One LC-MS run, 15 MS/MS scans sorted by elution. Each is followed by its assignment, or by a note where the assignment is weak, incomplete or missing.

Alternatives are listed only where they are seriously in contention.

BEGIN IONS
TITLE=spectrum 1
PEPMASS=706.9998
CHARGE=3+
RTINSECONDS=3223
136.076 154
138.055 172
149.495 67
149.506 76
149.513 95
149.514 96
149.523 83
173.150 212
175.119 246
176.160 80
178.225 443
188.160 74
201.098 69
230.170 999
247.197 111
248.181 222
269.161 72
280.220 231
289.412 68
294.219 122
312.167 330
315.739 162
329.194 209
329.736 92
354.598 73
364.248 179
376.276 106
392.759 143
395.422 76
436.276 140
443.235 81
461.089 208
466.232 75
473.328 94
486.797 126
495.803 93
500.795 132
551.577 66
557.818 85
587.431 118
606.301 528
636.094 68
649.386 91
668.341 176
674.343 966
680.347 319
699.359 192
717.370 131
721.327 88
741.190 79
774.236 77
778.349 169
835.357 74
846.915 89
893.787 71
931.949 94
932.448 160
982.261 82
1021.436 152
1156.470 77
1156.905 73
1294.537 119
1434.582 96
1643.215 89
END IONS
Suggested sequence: (+229.16)-K(+229.16)AS(+79.97)GSENEGDYNPGR (prob. 99%)
Ions assigned:
m/z 136.076: imm(Y)
m/z 175.119: y1
m/z 230.170: cleaved tag
m/z 294.219: b1^2
m/z 312.167: y3-NH3
m/z 329.194: y3
m/z 329.736: b2^2
m/z 364.248: b3-H3PO4^2
m/z 392.759: b4-H3PO4^2
m/z 436.276: b5-H3PO4^2
m/z 443.235: y4
m/z 500.795: b6-H3PO4^2
m/z 557.818: b7-H3PO4^2
m/z 587.431: b1
m/z 606.301: y5
m/z 674.343: prec-H3PO4^3
m/z 721.327: y6
m/z 778.349: y7
m/z 846.915: b12-H3PO4^2
m/z 1021.436: y9
m/z 1294.537: y12
m/z 1434.582: y14-H3PO4

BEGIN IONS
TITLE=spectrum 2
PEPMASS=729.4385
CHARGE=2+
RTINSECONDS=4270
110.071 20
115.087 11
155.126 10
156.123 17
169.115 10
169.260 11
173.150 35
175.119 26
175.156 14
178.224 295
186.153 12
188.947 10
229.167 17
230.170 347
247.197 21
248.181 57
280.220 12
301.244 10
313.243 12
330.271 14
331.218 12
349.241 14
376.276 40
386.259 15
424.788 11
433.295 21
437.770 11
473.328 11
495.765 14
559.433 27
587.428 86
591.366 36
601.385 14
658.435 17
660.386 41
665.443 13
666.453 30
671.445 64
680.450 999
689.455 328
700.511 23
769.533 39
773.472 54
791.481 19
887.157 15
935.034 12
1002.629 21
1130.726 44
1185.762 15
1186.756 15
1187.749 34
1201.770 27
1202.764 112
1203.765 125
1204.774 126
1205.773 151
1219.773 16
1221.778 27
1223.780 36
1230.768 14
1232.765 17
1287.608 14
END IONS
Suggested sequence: (+229.16)-K(+229.16)IS(+79.97)GTGK(+229.16) (prob. 98%)
Ions assigned:
m/z 230.170: cleaved tag
m/z 376.276: y1
m/z 433.295: y2
m/z 559.433: a1
m/z 587.428: b1
m/z 591.366: y4
m/z 660.386: y5-H3PO4
m/z 680.450: prec-H3PO4^2
m/z 700.511: b2
m/z 769.533: b3-H3PO4
m/z 773.472: y6-H3PO4

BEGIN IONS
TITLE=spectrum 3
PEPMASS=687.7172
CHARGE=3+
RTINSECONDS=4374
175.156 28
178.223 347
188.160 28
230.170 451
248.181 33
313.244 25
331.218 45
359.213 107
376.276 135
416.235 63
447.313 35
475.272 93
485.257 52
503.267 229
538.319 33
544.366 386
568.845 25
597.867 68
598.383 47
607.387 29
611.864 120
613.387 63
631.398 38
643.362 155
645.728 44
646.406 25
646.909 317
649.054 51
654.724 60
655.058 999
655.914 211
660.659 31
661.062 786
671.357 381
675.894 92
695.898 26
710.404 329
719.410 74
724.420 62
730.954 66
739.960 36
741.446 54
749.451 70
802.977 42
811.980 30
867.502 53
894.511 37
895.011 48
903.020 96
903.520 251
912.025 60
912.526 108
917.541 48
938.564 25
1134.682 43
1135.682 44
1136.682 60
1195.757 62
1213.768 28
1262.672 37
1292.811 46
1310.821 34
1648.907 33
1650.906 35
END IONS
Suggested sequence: (+229.16)-EGSPAPPK(+229.16)QS(+79.97)PAK(+229.16) (prob. 99%)
Ions assigned:
m/z 230.170: cleaved tag
m/z 331.218: a1
m/z 359.213: b1
m/z 376.276: y1
m/z 416.235: b2
m/z 447.313: y2
m/z 475.272: a3
m/z 485.257: b3-H2O
m/z 503.267: b3
m/z 544.366: y3
m/z 598.383: y7-H3PO4^2
m/z 611.864: b8^2
m/z 613.387: y4-H3PO4
m/z 643.362: a5
m/z 646.909: y8-H3PO4^2
m/z 655.058: prec-H3PO4^3
m/z 671.357: b5
m/z 675.894: b9^2
m/z 695.898: y8^2
m/z 710.404: b10-H3PO4^2
m/z 730.954: y10-H3PO4^2
m/z 741.446: y5-H3PO4
m/z 802.977: y12-H3PO4^2
m/z 1195.757: y7-H3PO4
m/z 1292.811: y8-H3PO4

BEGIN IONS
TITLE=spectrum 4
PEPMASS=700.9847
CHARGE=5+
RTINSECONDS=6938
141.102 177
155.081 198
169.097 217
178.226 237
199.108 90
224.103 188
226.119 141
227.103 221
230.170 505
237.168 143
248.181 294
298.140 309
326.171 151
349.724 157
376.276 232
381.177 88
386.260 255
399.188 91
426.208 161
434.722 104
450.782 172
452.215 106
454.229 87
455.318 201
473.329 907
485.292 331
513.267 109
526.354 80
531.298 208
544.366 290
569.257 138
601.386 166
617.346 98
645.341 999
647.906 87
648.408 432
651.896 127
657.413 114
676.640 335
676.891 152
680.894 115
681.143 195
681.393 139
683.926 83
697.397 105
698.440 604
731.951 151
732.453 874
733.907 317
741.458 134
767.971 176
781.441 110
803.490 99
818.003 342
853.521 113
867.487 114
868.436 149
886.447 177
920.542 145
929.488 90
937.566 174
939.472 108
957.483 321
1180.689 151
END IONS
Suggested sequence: (+229.16)-ATENPGSAPEVQDAQAAPK(+229.16)PGLSQPGAPK(+229.16) (prob. 90%)
Ions assigned:
m/z 226.119: internal PGA
m/z 230.170: cleaved tag
m/z 237.168: y2^2
m/z 298.140: internal APE
m/z 326.171: internal PEV
m/z 349.724: y5^2
m/z 376.276: y1
m/z 454.229: internal PEVQ
m/z 455.318: y2-H2O
m/z 473.329: y2
m/z 526.354: y3-H2O
m/z 531.298: b3
m/z 544.366: y3
m/z 569.257: internal PEVQD
m/z 601.386: y4
m/z 617.346: a4
m/z 645.341: b4
m/z 698.440: y5
m/z 818.003: y12^2
m/z 853.521: y13^2
m/z 868.436: b7-H2O
m/z 886.447: b7
m/z 929.488: a8
m/z 939.472: b8-H2O
m/z 957.483: b8
m/z 1180.689: y10

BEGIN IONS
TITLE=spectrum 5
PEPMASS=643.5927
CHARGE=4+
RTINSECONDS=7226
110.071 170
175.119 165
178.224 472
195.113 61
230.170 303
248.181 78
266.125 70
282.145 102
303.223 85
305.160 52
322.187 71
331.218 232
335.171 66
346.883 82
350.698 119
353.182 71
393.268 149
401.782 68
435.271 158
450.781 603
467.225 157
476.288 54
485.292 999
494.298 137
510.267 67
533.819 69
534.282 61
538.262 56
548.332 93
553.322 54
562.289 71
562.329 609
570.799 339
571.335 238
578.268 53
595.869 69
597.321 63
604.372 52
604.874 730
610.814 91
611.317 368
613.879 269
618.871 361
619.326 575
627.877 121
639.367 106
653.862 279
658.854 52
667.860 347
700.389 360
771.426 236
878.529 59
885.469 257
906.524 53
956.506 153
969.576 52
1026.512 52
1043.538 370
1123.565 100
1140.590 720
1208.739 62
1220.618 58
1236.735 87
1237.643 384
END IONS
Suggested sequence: (+229.16)-TPK(+229.16)DS(+79.97)PGIPPSANAHQLFR (prob. 99%)
Ions assigned:
m/z 110.071: imm(H)
m/z 175.119: y1
m/z 195.113: internal PP
m/z 230.170: cleaved tag
m/z 266.125: internal HQ
m/z 282.145: internal PPS
m/z 303.223: a1
m/z 305.160: y2-NH3
m/z 322.187: y2
m/z 331.218: b1
m/z 350.698: y5^2
m/z 353.182: internal PPSA
m/z 393.268: b3^2
m/z 435.271: y3
m/z 450.781: b4^2
m/z 467.225: internal PPSAN
m/z 485.292: b5-H3PO4^2
m/z 533.819: b6-H3PO4^2
m/z 534.282: b5^2
m/z 538.262: internal PPSANA
m/z 562.289: y10-NH3^2
m/z 562.329: b7-H3PO4^2
m/z 570.799: y10^2
m/z 578.268: internal PSANAH
m/z 610.814: y11-NH3^2
m/z 611.317: b7^2
m/z 618.871: b8-H3PO4^2
m/z 619.326: y11^2
m/z 658.854: b8-H2O^2
m/z 667.860: b8^2
m/z 700.389: y5
m/z 771.426: y6
m/z 885.469: y7
m/z 956.506: y8
m/z 969.576: b5-H3PO4
m/z 1026.512: y9-NH3
m/z 1043.538: y9
m/z 1123.565: y10-NH3
m/z 1140.590: y10
m/z 1220.618: y11-NH3
m/z 1236.735: b8-H3PO4
m/z 1237.643: y11

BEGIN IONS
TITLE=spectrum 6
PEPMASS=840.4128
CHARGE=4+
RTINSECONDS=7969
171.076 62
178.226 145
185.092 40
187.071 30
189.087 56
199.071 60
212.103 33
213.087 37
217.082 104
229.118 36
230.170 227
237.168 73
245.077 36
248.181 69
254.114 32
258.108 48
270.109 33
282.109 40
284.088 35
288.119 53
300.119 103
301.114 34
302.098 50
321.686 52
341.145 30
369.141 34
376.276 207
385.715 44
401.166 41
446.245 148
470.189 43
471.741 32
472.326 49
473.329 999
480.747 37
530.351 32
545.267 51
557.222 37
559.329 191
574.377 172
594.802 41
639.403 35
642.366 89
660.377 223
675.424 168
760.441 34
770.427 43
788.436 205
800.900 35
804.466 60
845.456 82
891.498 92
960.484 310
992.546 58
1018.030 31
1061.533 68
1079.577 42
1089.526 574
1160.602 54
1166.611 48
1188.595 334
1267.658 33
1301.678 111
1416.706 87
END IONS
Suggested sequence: (+229.16)-TDLTQGDEVIDTTSEAGETSSTSETTPK(+229.16) (prob. 99%)
Ions assigned:
m/z 171.076: internal TS-H2O
m/z 187.071: internal GE
m/z 189.087: internal TS
m/z 199.071: internal DT-H2O
m/z 217.082: internal DT
m/z 229.118: internal DL
m/z 230.170: cleaved tag
m/z 237.168: y2^2
m/z 245.077: internal DE
m/z 258.108: internal EAG
m/z 270.109: internal SEA-H2O
m/z 284.088: internal GDE-H2O
m/z 288.119: internal SEA
m/z 301.114: internal QGD
m/z 302.098: internal GDE
m/z 376.276: y1
m/z 401.166: internal GDEV
m/z 446.245: b2
m/z 473.329: y2
m/z 559.329: b3
m/z 574.377: y3
m/z 642.366: b4-H2O
m/z 660.377: b4
m/z 675.424: y4
m/z 760.441: a5
m/z 770.427: b5-H2O
m/z 788.436: b5
m/z 804.466: y5
m/z 845.456: b6
m/z 891.498: y6
m/z 960.484: b7
m/z 992.546: y7
m/z 1061.533: a8
m/z 1079.577: y8
m/z 1089.526: b8
m/z 1160.602: a9
m/z 1166.611: y9
m/z 1188.595: b9
m/z 1267.658: y10
m/z 1301.678: b10
m/z 1416.706: b11

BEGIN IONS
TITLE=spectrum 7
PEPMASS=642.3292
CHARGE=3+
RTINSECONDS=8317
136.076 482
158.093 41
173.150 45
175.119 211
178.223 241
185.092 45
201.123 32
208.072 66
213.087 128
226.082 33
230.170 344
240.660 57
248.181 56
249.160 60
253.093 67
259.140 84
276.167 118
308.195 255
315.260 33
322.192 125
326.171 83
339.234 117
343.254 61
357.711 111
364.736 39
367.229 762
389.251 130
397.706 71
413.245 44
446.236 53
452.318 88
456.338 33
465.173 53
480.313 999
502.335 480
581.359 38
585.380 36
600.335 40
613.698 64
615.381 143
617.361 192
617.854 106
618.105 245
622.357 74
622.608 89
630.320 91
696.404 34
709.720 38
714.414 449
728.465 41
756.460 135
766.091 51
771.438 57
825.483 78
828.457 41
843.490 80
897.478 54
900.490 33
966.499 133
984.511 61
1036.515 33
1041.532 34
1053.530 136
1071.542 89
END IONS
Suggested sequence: (+229.16)-HLYISSS(+79.97)NPDLITR (prob. 85%) / (+229.16)-HLYISS(+79.97)SNPDLITR (prob. 10%)
The site of the modification is ambiguous.
Ions assigned (best match):
m/z 136.076: imm(Y)
m/z 158.093: y1-NH3
m/z 175.119: y1
m/z 185.092: internal PD-CO
m/z 201.123: internal IS
m/z 213.087: internal PD
m/z 230.170: cleaved tag
m/z 240.660: b2^2
m/z 259.140: y2-NH3
m/z 276.167: y2
m/z 322.192: b3^2
m/z 326.171: internal PDL
m/z 339.234: a1
m/z 357.711: y6^2
m/z 367.229: b1
m/z 389.251: y3
m/z 413.245: b5-H2O^2
m/z 452.318: a2
m/z 480.313: b2
m/z 502.335: y4
m/z 600.335: y5-NH3
m/z 615.381: a3
m/z 617.361: y5
m/z 696.404: y6-H2O
m/z 714.414: y6
m/z 728.465: a4
m/z 756.460: b4
m/z 825.483: b5-H2O
m/z 828.457: y7
m/z 843.490: b5
m/z 897.478: y8-H3PO4
m/z 984.511: y9-H3PO4
m/z 1071.542: y10-H3PO4

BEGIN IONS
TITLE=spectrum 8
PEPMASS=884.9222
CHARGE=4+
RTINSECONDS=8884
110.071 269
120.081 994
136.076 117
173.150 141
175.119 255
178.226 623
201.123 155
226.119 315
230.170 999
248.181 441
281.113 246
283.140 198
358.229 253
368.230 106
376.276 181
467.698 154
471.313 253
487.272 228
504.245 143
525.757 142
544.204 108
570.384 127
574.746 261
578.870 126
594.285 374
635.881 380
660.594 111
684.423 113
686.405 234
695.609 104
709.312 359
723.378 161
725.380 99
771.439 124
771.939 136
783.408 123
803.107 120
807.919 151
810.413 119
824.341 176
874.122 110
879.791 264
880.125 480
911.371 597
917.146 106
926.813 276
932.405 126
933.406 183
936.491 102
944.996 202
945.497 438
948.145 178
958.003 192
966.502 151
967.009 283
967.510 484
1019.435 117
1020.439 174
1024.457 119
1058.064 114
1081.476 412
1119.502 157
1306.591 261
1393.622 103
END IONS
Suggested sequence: (+229.16)-QLVNNK(+229.16)DTTS(+79.97)FEDISPQGISDDSSTGSR (prob. 60%) / (+229.16)-QLVNNK(+229.16)DTT(+79.97)SFEDISPQGISDDSSTGSR (prob. 35%) / (+229.16)-QLVNNK(+229.16)DT(+79.97)TSFEDISPQGISDDSSTGSR (prob. 5%)
The site of the modification is ambiguous.
Ions assigned (best match):
m/z 120.081: imm(F)
m/z 175.119: y1
m/z 230.170: cleaved tag
m/z 283.140: internal PQG
m/z 358.229: b1
m/z 471.313: b2
m/z 570.384: b3
m/z 594.285: y6
m/z 635.881: b7^2
m/z 684.423: b4
m/z 686.405: b8^2
m/z 709.312: y7
m/z 771.439: b10-H3PO4^2
m/z 771.939: b10-H3PO4^2 iso1
m/z 824.341: y8
m/z 911.371: y9
m/z 967.009: b13-H3PO4^2
m/z 967.510: b13-H3PO4^2 iso1
m/z 1024.457: y10
m/z 1081.476: y11
m/z 1306.591: y13
m/z 1393.622: y14

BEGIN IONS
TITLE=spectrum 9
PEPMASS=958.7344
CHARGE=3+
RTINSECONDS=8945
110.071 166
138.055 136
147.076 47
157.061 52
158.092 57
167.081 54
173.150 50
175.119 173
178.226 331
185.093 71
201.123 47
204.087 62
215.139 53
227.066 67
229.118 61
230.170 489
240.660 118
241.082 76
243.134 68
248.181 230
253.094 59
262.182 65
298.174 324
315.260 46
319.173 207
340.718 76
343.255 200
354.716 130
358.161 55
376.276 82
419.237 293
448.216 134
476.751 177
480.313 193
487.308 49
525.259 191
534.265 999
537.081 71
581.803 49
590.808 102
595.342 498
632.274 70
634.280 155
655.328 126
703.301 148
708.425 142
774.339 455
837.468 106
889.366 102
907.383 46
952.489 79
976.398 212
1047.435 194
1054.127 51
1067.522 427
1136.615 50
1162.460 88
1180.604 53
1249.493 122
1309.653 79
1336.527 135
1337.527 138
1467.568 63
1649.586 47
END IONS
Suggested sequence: (+229.16)-IHDLEDDLEMSSDASDAS(+79.97)GEEGSR (prob. 99%)
Ions assigned:
m/z 110.071: imm(H)
m/z 158.092: y1-NH3
m/z 175.119: y1
m/z 201.123: internal DL-CO
m/z 215.139: internal LE-CO
m/z 229.118: internal DL
m/z 230.170: cleaved tag
m/z 240.660: b2^2
m/z 243.134: internal LE
m/z 253.094: internal HD
m/z 298.174: b3^2
m/z 315.260: a1
m/z 319.173: y3
m/z 343.255: b1
m/z 354.716: b4^2
m/z 358.161: internal DLE
m/z 419.237: b5^2
m/z 448.216: y4
m/z 476.751: b6^2
m/z 480.313: b2
m/z 525.259: b7-H2O^2
m/z 534.265: b7^2
m/z 581.803: b8-H2O^2
m/z 590.808: b8^2
m/z 595.342: b3
m/z 634.280: y6
m/z 655.328: b9^2
m/z 703.301: y7-H3PO4
m/z 708.425: b4
m/z 774.339: y8-H3PO4
m/z 837.468: b5
m/z 889.366: y9-H3PO4
m/z 952.489: b6
m/z 976.398: y10-H3PO4
m/z 1047.435: y11-H3PO4
m/z 1067.522: b7
m/z 1162.460: y12-H3PO4
m/z 1180.604: b8
m/z 1249.493: y13-H3PO4
m/z 1309.653: b9
m/z 1336.527: y14-H3PO4
m/z 1337.527: y14-H3PO4 iso1
m/z 1467.568: y15-H3PO4

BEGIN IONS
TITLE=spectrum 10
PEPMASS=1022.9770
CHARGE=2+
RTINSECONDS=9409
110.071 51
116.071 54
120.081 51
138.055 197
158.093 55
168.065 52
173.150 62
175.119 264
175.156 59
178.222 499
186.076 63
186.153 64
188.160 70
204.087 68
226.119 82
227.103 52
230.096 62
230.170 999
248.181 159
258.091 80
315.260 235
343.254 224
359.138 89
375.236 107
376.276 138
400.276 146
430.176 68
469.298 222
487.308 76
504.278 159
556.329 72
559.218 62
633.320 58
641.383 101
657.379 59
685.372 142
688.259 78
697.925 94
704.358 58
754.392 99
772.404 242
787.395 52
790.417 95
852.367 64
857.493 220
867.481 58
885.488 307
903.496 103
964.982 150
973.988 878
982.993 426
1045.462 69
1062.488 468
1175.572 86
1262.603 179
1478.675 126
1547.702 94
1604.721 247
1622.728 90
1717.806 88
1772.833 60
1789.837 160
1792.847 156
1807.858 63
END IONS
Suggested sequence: (+229.16)-LGS(+79.97)SESLPC(+57.02)TAEELSR (prob. 75%) / (+229.16)-LGSS(+79.97)ESLPC(+57.02)TAEELSR (prob. 25%)
The site of the modification is ambiguous.
Ions assigned (best match):
m/z 158.093: y1-NH3
m/z 175.119: y1
m/z 230.096: internal PC(+57.02)-CO
m/z 230.170: cleaved tag
m/z 258.091: internal PC(+57.02)
m/z 315.260: a1
m/z 343.254: b1
m/z 359.138: internal PC(+57.02)T
m/z 375.236: y3
m/z 400.276: b2
m/z 430.176: internal PC(+57.02)TA
m/z 469.298: b3-H3PO4
m/z 504.278: y4
m/z 556.329: b4-H3PO4
m/z 559.218: internal PC(+57.02)TAE
m/z 633.320: y5
m/z 685.372: b5-H3PO4
m/z 688.259: internal PC(+57.02)TAEE
m/z 704.358: y6
m/z 772.404: b6-H3PO4
m/z 787.395: y7-H2O
m/z 852.367: b6-H2O
m/z 885.488: b7-H3PO4
m/z 973.988: prec-H3PO4^2
m/z 1045.462: y9-NH3
m/z 1062.488: y9
m/z 1175.572: y10
m/z 1262.603: y11
m/z 1478.675: y13
m/z 1547.702: y14-H3PO4
m/z 1604.721: y15-H3PO4

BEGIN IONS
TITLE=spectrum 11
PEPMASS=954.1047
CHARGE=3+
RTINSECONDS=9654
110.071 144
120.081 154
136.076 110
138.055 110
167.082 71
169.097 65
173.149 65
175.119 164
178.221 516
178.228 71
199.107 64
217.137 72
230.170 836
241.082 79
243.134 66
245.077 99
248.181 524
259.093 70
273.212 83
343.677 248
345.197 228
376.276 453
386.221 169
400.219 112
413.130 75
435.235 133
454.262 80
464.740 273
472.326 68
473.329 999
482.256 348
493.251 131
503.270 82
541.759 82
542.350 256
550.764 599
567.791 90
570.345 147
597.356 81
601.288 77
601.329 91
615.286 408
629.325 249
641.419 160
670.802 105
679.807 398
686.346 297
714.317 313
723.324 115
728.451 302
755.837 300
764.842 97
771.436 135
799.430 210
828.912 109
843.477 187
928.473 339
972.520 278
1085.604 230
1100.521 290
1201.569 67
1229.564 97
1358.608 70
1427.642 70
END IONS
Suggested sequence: (+229.16)-DHFGLEGDEESTMLEDSVS(+79.97)PK(+229.16) (prob. 99%)
Ions assigned:
m/z 110.071: imm(H)
m/z 120.081: imm(F)
m/z 230.170: cleaved tag
m/z 241.082: internal EE-H2O
m/z 243.134: internal LE
m/z 245.077: internal DE
m/z 259.093: internal EE
m/z 343.677: b4^2
m/z 345.197: b1
m/z 376.276: y1
m/z 400.219: b5^2
m/z 454.262: a2
m/z 464.740: b6^2
m/z 473.329: y2
m/z 482.256: b2
m/z 493.251: b7^2
m/z 541.759: b8-H2O^2
m/z 542.350: y3-H3PO4
m/z 550.764: b8^2
m/z 601.329: a3
m/z 615.286: b9^2
m/z 629.325: b3
m/z 641.419: y4-H3PO4
m/z 670.802: b10-H2O^2
m/z 679.807: b10^2
m/z 686.346: b4
m/z 714.317: b11-H2O^2
m/z 723.324: b11^2
m/z 728.451: y5-H3PO4
m/z 764.842: b12-H2O^2
m/z 771.436: a5
m/z 799.430: b5
m/z 843.477: y6-H3PO4
m/z 928.473: b6
m/z 972.520: y7-H3PO4
m/z 1085.604: y8-H3PO4
m/z 1100.521: b8
m/z 1201.569: a9
m/z 1229.564: b9
m/z 1358.608: b10

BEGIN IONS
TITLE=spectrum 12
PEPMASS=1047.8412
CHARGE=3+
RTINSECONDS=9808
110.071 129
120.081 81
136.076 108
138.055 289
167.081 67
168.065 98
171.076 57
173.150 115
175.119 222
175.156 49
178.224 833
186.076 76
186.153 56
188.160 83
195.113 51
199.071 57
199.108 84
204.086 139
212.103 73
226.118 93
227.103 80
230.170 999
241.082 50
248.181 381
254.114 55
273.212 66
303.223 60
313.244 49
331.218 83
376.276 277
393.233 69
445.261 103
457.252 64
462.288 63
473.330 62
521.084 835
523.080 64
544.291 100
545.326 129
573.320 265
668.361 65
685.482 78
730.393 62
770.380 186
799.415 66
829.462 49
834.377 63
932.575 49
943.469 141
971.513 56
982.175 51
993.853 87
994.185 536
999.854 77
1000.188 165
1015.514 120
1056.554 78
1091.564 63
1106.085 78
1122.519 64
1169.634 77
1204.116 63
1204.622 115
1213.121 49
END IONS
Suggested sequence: (+229.16)-TNQPESGLLSAASLEIGSRS(+79.97)PSEM(+15.99)AQR (prob. 40%) / (+229.16)-TNQPESGLLS(+79.97)AASLEIGSRSPSEM(+15.99)AQR (prob. 15%) / (+229.16)-TNQPESGLLSAASLEIGS(+79.97)RSPSEM(+15.99)AQR (prob. 15%) / (+229.16)-TNQPESGLLSAAS(+79.97)LEIGSRSPSEM(+15.99)AQR (prob. 15%)
The site of the modification is ambiguous.
Ions assigned (best match):
m/z 175.119: y1
m/z 230.170: cleaved tag
m/z 303.223: a1
m/z 331.218: b1
m/z 445.261: b2
m/z 457.252: y4-CH4SO
m/z 545.326: a3
m/z 573.320: b3
m/z 770.380: y7-CH4SO
m/z 799.415: b5
m/z 834.377: y7
m/z 943.469: b7
m/z 1056.554: b8
m/z 1169.634: b9

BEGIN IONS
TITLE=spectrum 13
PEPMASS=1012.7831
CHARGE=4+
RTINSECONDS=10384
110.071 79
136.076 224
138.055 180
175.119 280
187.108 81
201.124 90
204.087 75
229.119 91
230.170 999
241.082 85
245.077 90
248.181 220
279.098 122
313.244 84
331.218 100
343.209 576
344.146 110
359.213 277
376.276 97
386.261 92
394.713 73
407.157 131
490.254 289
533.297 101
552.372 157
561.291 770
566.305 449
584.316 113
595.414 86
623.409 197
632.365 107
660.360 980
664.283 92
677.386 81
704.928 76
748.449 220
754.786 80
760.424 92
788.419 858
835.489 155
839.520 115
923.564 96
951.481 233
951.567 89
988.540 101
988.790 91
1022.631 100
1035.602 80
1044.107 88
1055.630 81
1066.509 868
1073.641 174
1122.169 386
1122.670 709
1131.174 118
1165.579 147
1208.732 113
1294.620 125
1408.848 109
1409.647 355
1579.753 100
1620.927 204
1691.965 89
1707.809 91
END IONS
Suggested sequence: (+229.16)-EMAVQYDVEDLGQPPK(+229.16)APDTVSVVK(+229.16)PGS(+79.97)PAR (prob. 99%)
Ions assigned:
m/z 136.076: imm(Y)
m/z 175.119: y1
m/z 187.108: internal VS
m/z 201.124: internal TV
m/z 229.119: internal VE
m/z 230.170: cleaved tag
m/z 245.077: internal ED
m/z 279.098: internal YD
m/z 331.218: a1
m/z 343.209: y3
m/z 344.146: internal DVE
m/z 359.213: b1
m/z 407.157: internal QYD
m/z 490.254: b2
m/z 533.297: a3
m/z 552.372: internal PPK(+229.16)
m/z 561.291: b3
m/z 566.305: y6-H3PO4
m/z 623.409: internal PPK(+229.16)A
m/z 632.365: a4
m/z 660.360: b4
m/z 664.283: y6
m/z 704.928: y12-H3PO4^2
m/z 760.424: a5
m/z 788.419: b5
m/z 835.489: internal PPK(+229.16)APD
m/z 923.564: y7-H3PO4
m/z 951.481: b6
m/z 1022.631: y8-H3PO4
m/z 1066.509: b7
m/z 1073.641: y17-H3PO4^2
m/z 1122.169: y18-H3PO4^2
m/z 1122.670: y18-H3PO4^2 iso1
m/z 1165.579: b8
m/z 1208.732: y10-H3PO4
m/z 1294.620: b9
m/z 1408.848: y12-H3PO4
m/z 1409.647: b10
m/z 1579.753: b12
m/z 1620.927: y14-H3PO4
m/z 1691.965: y15-H3PO4
m/z 1707.809: b13

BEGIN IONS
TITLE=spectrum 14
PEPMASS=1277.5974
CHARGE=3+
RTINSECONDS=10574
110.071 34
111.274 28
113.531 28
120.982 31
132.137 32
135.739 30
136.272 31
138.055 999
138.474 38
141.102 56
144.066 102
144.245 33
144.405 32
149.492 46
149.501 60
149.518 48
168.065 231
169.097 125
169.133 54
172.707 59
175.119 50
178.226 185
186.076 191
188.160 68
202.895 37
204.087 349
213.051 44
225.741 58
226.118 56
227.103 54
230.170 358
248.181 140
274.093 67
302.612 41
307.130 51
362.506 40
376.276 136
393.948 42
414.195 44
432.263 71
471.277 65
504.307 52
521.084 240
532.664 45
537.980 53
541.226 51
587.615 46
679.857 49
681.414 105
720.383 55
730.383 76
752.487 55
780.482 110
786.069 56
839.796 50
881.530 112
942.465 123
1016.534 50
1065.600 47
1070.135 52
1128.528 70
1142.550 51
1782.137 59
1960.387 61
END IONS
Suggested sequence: (+229.16)-GPSPLVTM(+15.99)T(+79.97)PAVPAVTPVDEESSDGEPDQEAVQR (prob. 25%) / (+229.16)-GPSPLVTM(+15.99)TPAVPAVT(+79.97)PVDEESSDGEPDQEAVQR (prob. 15%) / (+229.16)-GPSPLVTM(+15.99)TPAVPAVTPVDEESS(+79.97)DGEPDQEAVQR (prob. 10%) / (+229.16)-GPSPLVTM(+15.99)TPAVPAVTPVDEES(+79.97)SDGEPDQEAVQR (prob. 10%) / something else (prob. 40%)
The site of the modification is ambiguous.
Ions assigned (best match):
m/z 175.119: y1
m/z 230.170: cleaved tag
m/z 471.277: b3
m/z 681.414: b5
m/z 730.383: y6
m/z 752.487: a6
m/z 780.482: b6
m/z 881.530: b7
m/z 942.465: y8
m/z 1128.528: y10

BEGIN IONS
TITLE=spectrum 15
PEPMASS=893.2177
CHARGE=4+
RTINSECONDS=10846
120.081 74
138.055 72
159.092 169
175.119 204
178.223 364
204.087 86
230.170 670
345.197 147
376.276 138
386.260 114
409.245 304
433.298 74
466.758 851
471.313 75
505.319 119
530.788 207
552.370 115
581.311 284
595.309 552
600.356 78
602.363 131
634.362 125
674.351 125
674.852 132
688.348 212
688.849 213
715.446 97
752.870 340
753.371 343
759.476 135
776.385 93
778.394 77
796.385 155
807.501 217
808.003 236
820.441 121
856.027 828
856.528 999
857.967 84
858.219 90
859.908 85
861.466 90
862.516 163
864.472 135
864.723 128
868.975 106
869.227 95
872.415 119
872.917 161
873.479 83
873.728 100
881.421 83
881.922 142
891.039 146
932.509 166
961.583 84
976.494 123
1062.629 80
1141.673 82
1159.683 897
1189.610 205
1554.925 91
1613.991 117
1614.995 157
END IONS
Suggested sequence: (+229.16)-DK(+229.16)DDQEWESTS(+79.97)PPK(+229.16)PTVFISGVIAR (prob. 85%) / (+229.16)-DK(+229.16)DDQEWEST(+79.97)SPPK(+229.16)PTVFISGVIAR (prob. 10%)
The site of the modification is ambiguous.
Ions assigned (best match):
m/z 120.081: imm(F)
m/z 159.092: imm(W)
m/z 175.119: y1
m/z 230.170: cleaved tag
m/z 345.197: b1
m/z 409.245: b3^2
m/z 466.758: b4^2
m/z 530.788: b5^2
m/z 552.370: internal PPK(+229.16)
m/z 595.309: b6^2
m/z 602.363: y6
m/z 688.348: b7^2
m/z 688.849: b7^2 iso1
m/z 715.446: y7
m/z 752.870: b8^2
m/z 753.371: b8^2 iso1
m/z 796.385: b9^2
m/z 807.501: y13^2
m/z 808.003: y13^2 iso1
m/z 856.027: y14^2
m/z 856.528: y14^2 iso1
m/z 862.516: y8
m/z 881.421: b11-H3PO4^2
m/z 881.922: b11-H3PO4^2 iso1
m/z 932.509: b4
m/z 961.583: y9
m/z 1062.629: y10
m/z 1141.673: y11-H2O
m/z 1159.683: y11
m/z 1189.610: b6
m/z 1613.991: y13
m/z 1614.995: y13 iso1

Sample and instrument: Taxonomy: Mus musculus. Lysis, trypsin digestion, TMT labelling, pooling, Fe-NTA phosphopeptide enrichment; nanoLC C18 180 min gradient on Orbitrap Fusion Lumos, DDA with HCD MS2 in Orbitrap. Experimental condition: strain: mouse embryonic fibroblasts; material: cells; medium: 25 mM glucose medium; extract: Fe-NTA phosphopeptide enrichment; mixed genotypes: IRE1 knockout and IRE1 knockout with IRE1-HA re-expression. The peptides result from digestion with trypsin. MS/MS on Orbitrap Fusion Lumos, fragmentation by HCD.